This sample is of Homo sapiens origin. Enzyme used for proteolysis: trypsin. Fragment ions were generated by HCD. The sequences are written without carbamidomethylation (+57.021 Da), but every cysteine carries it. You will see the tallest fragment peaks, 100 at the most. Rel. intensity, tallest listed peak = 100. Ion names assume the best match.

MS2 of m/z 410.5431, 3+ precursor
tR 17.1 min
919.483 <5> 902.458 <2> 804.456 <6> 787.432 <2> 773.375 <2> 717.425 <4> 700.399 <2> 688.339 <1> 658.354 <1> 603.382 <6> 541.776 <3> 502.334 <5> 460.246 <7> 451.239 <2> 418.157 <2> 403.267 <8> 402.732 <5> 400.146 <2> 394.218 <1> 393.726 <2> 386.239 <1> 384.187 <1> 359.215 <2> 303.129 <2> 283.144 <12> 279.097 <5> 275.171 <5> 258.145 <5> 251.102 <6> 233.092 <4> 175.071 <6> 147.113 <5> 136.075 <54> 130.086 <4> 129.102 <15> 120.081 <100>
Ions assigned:
y1: 147.113
y2: 275.171
y3: 403.267
y4: 502.334
y5: 603.382
y6: 717.425
y6^2+: 359.215
y7: 804.456
y7^2+: 402.732
y8: 919.483
y8^2+: 460.246
y9^2+: 541.776
y1-H2O: 129.102
y1-NH3: 130.086
y2-NH3: 258.145
y3-NH3: 386.239
y6-NH3: 700.399
y7-NH3: 787.432
y7-H2O^2+: 393.726
y7-NH3^2+: 394.218
y8-NH3: 902.458
y8-H2O^2+: 451.239
a2: 283.144
internal YD-CO: 251.102
internal YD: 279.097
internal SNT: 303.129
internal DSNT: 418.157
imm. F: 120.081
imm. Y: 136.075
Candidate: FYDSNTVKQK (confidence 0.99)
Molecular formula: C55H84N14O18
Mass error: -1.1 ppm
Intensity explained: 94%
Cleavages seen: 9 of 9
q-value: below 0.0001
Source protein: Serine/threonine-protein kinase PAK 2 (PAK2, Q13177)
Position in protein: 129-138
Measured neutral mass: 1228.607 Da